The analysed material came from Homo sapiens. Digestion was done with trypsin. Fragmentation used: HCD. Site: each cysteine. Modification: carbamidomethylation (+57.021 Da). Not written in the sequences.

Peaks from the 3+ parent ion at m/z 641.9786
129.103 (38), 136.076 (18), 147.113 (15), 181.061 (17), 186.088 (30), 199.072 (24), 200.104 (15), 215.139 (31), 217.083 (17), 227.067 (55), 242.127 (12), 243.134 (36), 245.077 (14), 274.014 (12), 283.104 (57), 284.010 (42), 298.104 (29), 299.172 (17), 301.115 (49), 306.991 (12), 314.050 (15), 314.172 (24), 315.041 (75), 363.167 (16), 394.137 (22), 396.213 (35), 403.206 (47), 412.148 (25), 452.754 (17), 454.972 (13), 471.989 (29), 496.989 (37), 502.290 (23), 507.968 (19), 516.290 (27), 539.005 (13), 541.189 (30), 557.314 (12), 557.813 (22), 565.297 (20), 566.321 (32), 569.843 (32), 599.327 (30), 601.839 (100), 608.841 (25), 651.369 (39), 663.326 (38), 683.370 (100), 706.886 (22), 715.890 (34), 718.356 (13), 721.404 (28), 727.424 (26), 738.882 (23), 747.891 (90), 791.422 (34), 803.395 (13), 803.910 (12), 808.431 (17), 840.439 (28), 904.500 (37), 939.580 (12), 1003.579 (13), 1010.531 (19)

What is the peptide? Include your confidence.
EDGQEYAQVIKM(+15.99)LGNGR
Certainty: 99%

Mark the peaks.
136.08 is Imm-Y | 186.09 is int GQ | 200.10 is int AQ | 217.08 is a(2) | 227.07 is b(2)-H2O | 245.08 is b(2) | 299.17 is int AQV | 301.12 is int DGQ | 363.17 is int YAQ | 396.21 is y(7)^2+ | 403.21 is y(4) | 412.15 is b(4)-H2O | 452.75 is y(8)^2+ | 502.29 is y(9)^2+ | 516.29 is y(5) | 541.19 is b(5)-H2O | 557.81 is y(10)-NH3^2+ | 566.32 is y(10)^2+ | 569.84 is y(11)-CH4SO^2+ | 599.33 is y(6)-CH4SO | 601.84 is y(11)^2+ | 651.37 is y(12)-CH4SO^2+ | 663.33 is y(6) | 683.37 is y(12)^2+ | 715.89 is y(13)-CH4SO^2+ | 727.42 is y(7)-CH4SO | 738.88 is y(13)-H2O^2+ | 747.89 is y(13)^2+ | 791.42 is y(7) | 808.43 is y(15)-CH4SO^2+ | 840.44 is y(15)^2+ | 904.50 is y(8) | 939.58 is y(9)-CH4SO | 1003.58 is y(9)